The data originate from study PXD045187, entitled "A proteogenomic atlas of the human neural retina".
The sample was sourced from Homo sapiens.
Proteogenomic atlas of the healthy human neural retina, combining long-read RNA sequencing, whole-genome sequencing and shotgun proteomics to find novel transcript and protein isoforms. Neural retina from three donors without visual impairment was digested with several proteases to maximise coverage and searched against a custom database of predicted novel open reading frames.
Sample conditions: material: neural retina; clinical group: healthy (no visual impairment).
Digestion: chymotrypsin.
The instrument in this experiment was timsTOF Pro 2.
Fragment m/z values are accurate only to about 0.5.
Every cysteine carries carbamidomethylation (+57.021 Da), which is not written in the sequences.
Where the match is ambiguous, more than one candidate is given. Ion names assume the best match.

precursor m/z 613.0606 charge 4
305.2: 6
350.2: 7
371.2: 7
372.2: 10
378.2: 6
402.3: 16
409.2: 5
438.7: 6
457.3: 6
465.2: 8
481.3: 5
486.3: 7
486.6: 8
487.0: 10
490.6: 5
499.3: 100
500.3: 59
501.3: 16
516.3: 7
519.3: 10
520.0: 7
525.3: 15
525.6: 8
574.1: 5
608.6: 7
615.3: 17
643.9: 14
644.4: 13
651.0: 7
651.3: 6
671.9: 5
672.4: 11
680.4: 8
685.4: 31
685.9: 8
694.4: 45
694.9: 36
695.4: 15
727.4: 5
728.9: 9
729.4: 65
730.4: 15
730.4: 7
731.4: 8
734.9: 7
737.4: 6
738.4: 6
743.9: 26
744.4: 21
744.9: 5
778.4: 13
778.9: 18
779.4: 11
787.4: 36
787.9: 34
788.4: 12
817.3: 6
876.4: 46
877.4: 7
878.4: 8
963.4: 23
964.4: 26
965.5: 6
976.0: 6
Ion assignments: 499.3 = y5+, 729.4 = y7+, 876.4 = y8+, 694.4 = b13++, 787.4 = b15++, 685.4 = b13-H2O++, 743.9 = b14++, 963.4 = y9+, 402.3 = y4+, 525.3 = b15+++, 730.4 = y7+ iso1, 643.9 = b12++, 778.4 = b15-H2O++, 877.4 = y8+ iso1, 438.7 = y8++, 976.0 = b18++, 305.2 = y3+, 481.3 = y5-H2O+
Rank 1: TDRETGKLKGEATVSFDDPPSAK - almost certain
Modified residues: none | Precursor error: +0.0 ppm | Cleavages seen: 8 of 22 | Organism: Homo sapiens | Neutral mass: 2448.213 Da | Termini: one end was not made by the enzyme | Order taken from the database: T1-A12, S21-K23